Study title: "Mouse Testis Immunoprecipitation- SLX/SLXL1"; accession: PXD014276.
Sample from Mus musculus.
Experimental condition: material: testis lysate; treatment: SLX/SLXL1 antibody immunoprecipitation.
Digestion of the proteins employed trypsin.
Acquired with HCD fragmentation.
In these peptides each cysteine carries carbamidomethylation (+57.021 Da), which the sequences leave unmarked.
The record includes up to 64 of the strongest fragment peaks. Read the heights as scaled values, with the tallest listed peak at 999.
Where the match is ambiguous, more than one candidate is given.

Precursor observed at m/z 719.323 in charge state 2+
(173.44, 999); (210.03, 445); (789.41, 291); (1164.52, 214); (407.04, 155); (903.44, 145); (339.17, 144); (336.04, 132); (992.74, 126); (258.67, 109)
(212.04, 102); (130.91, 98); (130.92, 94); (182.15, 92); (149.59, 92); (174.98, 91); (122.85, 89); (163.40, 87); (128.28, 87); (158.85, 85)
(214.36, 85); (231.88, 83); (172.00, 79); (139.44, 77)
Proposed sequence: ICTCNPQQFNR
Certainty: probable
Also possible: nothing close
Mods: only the fixed ones
Calculated mass: 1436.6289 Da
Taxon: Mus musculus
Marked peaks: y6 at 789.41, y7 at 903.44, y9 at 1164.52